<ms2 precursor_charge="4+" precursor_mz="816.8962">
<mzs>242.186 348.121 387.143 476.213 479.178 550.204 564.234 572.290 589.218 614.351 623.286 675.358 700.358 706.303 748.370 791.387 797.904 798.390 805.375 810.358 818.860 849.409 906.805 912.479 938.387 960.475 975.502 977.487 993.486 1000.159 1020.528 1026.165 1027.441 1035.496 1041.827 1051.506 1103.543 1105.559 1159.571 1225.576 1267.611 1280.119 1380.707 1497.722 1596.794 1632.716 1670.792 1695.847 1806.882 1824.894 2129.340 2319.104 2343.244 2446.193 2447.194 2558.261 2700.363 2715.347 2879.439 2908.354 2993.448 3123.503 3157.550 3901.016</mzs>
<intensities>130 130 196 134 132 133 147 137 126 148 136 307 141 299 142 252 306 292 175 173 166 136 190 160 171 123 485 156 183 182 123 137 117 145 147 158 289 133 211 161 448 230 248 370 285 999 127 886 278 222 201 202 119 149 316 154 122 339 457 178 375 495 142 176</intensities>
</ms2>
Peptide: AAEDYGVIKTDMFQTVDLYEGKDMAAVQR (confidence 90%)
Mods: none
Theoretical neutral mass: 3263.5479 Da
Bond coverage: 12 of 28
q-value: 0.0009
From protein: Transgelin (Tagln, P37804)
Stretches of unproven order: A1-E3, D4-Y5, G6-V7, K9-D11, M12-Q14, Y19-E20, G21-D23, M24-R29
Annotated peaks:
675.358 → y6
975.502 → y9
1267.611 → y11
1380.707 → y12
748.370 → y13 2+
797.904 → y14 2+
1695.847 → y15
1051.506 → y18 2+
2446.193 → y21
1280.119 → y22 2+
2715.347 → y24
2993.448 → y26
550.204 → b5
706.303 → b7
1670.792 → b15
1806.882 → y16-NH3
977.487 → y17-NH3 2+
589.218 → b6-H2O
348.121 → int(TDM)
479.178 → int(AEDY)
2447.194 → y21 iso1

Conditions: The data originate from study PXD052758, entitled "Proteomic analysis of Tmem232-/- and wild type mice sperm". The sample material stems from Mus musculus. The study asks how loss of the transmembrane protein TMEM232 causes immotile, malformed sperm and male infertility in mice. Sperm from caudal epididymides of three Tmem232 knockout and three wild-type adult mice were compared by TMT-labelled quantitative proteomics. Conditions of this sample: material: sperm from caudal epididymis; time: 8 weeks old; multiplexed genotypes: Tmem232 knockout and wild type. Enzyme: trypsin. The mass spectrometer was timsTOF Pro. Note that fragments of known charge are reported as if singly charged.